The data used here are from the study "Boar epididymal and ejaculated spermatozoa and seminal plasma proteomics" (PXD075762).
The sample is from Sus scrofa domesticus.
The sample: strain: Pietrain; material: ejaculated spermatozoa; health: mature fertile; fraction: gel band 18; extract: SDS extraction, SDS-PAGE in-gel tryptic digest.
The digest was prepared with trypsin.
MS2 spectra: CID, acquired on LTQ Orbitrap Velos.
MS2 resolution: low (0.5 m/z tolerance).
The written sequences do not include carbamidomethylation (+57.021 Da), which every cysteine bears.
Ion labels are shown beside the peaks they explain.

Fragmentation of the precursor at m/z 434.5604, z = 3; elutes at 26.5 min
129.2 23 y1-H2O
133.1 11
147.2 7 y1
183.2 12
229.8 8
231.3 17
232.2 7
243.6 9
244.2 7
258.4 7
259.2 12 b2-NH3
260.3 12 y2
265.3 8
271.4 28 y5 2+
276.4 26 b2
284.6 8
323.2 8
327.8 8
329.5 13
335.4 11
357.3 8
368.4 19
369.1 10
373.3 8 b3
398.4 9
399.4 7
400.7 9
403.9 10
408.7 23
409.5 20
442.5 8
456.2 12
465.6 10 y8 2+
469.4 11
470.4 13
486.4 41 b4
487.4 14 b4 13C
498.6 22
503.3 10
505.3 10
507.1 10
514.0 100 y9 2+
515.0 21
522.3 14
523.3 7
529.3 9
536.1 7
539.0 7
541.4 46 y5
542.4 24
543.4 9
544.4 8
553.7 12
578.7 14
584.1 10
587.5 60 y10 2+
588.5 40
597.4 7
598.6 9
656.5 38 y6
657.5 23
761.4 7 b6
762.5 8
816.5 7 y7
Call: KFPLCDGSHIK
Est. probability: 99%
Modified residues: only the fixed ones
Molecular formula: C58H92N16O16S
Monoisotopic mass: 1300.6598 Da
Mass error: -0.3 ppm
Intensity explained: 43%
Bonds covered: 8 of 10
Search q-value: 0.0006
Order not shown by the fragments: G7-H9